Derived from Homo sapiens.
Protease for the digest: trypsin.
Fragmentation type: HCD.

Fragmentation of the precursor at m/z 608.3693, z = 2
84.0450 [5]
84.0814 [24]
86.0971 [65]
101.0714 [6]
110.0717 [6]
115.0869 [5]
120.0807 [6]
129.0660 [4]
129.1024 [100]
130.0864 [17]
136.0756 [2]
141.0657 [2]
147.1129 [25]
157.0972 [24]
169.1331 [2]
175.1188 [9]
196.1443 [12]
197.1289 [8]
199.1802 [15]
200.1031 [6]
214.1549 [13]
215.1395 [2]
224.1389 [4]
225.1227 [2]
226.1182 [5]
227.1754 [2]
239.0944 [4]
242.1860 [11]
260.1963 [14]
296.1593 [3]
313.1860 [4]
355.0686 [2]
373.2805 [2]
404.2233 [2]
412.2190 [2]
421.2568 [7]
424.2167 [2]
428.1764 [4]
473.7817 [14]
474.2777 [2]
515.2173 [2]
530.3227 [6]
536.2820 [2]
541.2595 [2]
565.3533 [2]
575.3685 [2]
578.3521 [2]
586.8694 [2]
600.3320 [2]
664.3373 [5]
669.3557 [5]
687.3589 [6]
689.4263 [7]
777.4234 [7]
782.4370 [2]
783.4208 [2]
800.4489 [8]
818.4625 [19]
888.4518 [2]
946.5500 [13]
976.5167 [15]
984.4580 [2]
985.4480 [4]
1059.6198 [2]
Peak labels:
  84.0450 imm(E-H2O)
  84.0814 imm(K-NH3)
  86.0971 imm(L/I)
  129.1024 a1
  130.0864 y1-NH3
  147.1129 y1
  157.0972 b1
  197.1289 internal TL-H2O
  199.1802 internal LL-CO
  215.1395 internal TL
  227.1754 internal LL
  242.1860 a2
  260.1963 y2
  373.2805 y3
  473.7817 y8 2+
  530.3227 y9 2+
  575.3685 y5
  689.4263 y6
  800.4489 y7-H2O
  818.4625 y7
  946.5500 y8
Sequence: (carb)-LLKENTTLLK
Confidence: 99%
Other possibilities: none close
Molecular formula: C54H98N14O17
Monoisotopic mass: 1214.7234 Da
Cleavages seen: 8 of 9
Protein match: Leiomodin-1 (LMOD1, P29536)
Observed mass: 1214.724 Da
Order not shown by the fragments: none